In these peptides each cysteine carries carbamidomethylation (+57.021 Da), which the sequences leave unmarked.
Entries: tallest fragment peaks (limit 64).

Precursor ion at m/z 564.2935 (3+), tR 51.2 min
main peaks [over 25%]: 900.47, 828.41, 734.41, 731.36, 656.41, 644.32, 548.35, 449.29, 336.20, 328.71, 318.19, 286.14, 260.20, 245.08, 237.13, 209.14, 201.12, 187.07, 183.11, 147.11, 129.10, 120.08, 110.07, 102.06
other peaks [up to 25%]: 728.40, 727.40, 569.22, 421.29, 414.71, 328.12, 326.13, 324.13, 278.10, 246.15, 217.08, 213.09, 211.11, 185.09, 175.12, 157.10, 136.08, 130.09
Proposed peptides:
1. HVVIVADEPSGPDDLK [0.99]
PTMs: none | Elemental formula: C74H119N19O26 | Calculated monoisotopic mass: 1689.8574 Da | Mass error: +0.8 ppm | Intensity explained: 74% | Bonds covered: 10 of 15 | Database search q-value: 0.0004 | Measured neutral mass: 1689.859 Da
Assignments: 147.11 -> y(1) | 260.20 -> y(2) | 644.32 -> y(6) | 731.36 -> y(7) | 828.41 -> y(8) | 414.71 -> y(8)++ | 237.13 -> b(2) | 336.20 -> b(3) | 449.29 -> b(4) | 548.35 -> b(5) | 734.41 -> b(7) | 129.10 -> y(1)-H2O | 130.09 -> y(1)-NH3 | 318.19 -> b(3)-H2O | 209.14 -> a(2) | 421.29 -> a(4) | 157.10 -> internal PS-CO | 185.09 -> internal PS | 187.07 -> internal AD | 213.09 -> internal PD | 217.08 -> internal DE-CO | 245.08 -> internal DE | 286.14 -> internal VAD | 328.12 -> internal PDD | 569.22 -> internal PSGPDD | 102.06 -> E immonium | 110.07 -> H immonium

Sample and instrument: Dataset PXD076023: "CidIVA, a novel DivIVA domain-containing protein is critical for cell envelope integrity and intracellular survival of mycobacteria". Recorded for this sample: organism: Mycobacterium smegmatis; material: cell lysate immunoprecipitate; treatment: anti-FLAG pull-down; time: 12 h growth. Cleavage enzyme: trypsin. MS2 spectra: HCD, acquired on orbitrap.